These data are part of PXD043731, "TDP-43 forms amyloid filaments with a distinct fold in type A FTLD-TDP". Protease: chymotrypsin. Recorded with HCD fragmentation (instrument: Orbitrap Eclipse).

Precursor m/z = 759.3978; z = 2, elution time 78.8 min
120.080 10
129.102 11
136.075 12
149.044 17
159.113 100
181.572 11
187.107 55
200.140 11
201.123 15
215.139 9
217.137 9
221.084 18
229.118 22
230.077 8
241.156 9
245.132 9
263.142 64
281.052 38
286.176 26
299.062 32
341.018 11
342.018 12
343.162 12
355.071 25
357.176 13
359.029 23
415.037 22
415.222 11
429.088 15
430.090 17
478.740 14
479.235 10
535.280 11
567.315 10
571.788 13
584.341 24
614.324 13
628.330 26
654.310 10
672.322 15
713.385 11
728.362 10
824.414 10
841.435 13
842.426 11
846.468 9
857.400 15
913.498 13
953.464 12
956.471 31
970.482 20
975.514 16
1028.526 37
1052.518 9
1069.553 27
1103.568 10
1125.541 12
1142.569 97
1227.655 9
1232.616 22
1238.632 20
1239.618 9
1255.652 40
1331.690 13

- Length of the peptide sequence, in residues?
  It contains 13 residues.

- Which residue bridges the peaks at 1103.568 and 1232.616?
  The gap amounts to 129.048; the matching residue is glutamate (E) at residue mass 129.043.

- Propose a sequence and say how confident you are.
  SVVEQEKLDNLML 0.99

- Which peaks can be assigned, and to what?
  a2 = 159.113 | b2 = 187.107 | internal VE-CO = 201.123 | internal VE = 229.118 | internal DN = 230.077 | y2-H2O = 245.132 | y2 = 263.142 | b3 = 286.176 | internal LDN = 343.162 | internal VEQ = 357.176 | b4 = 415.222 | b10 2+ = 571.788 | b11 2+ = 628.330 | b6-H2O = 654.310 | b6 = 672.322 | y7 = 846.468 | b8 = 913.498 | y8 = 975.514 | b9 = 1028.526 | y9 = 1103.568 | b10-NH3 = 1125.541 | b10 = 1142.569 | a11 = 1227.655 | y10 = 1232.616 | b11-NH3 = 1238.632 | b11 = 1255.652 | y11 = 1331.690